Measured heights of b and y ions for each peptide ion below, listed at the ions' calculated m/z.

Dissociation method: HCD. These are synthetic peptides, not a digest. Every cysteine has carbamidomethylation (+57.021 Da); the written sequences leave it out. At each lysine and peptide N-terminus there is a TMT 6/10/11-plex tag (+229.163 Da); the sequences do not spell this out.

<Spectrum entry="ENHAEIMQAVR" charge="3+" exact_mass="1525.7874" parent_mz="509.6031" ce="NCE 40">
<x>175.12 274.19 305.66 341.18 345.22 359.21 405.70 462.24 473.26 527.78 604.32 610.31 681.35 717.41 810.39 846.45 917.49</x>
<y>22 3 100 30 8 12 41 7 58 2 23 10 2 15 3 16 7</y>
<ann>"y1" "y2" "b3^2" "b4^2" "y3" "b1" "b5^2" "b6^2" "b2" "y9^2" "y5" "b3" "b4" "y6" "b5" "y7" "y8"</ann>
</Spectrum>

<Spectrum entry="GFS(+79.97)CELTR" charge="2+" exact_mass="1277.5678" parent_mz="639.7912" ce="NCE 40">
<x>175.12 276.17 287.19 389.25 434.26 518.29 678.32 890.33</x>
<y>100 19 26 38 20 8 15 4</y>
<ann>"y1" "y2" "b1" "y3" "b2" "y4" "y5" "b5"</ann>
</Spectrum>

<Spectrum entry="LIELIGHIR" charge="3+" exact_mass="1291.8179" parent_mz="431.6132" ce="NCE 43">
<x>175.12 213.13 241.65 288.20 298.19 343.25 425.26 456.34 482.28 585.38 595.37 698.46 708.45</x>
<y>42 14 7 22 2 100 10 68 61 80 17 8 3</y>
<ann>"y1" "y3^2" "y4^2" "y2" "y5^2" "b1" "y3" "b2" "y4" "b3" "y5" "b4" "y6"</ann>
</Spectrum>

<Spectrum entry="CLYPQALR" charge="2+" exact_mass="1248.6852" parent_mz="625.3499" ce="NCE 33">
<x>175.12 288.20 390.20 503.28 584.35 666.35 747.41 763.40 860.50 891.46 962.50 1075.58</x>
<y>84 5 42 35 29 100 24 4 25 17 27 12</y>
<ann>"y1" "y2" "b1" "b2" "y5" "b3" "y6" "b4" "y7" "b5" "b6" "b7"</ann>
</Spectrum>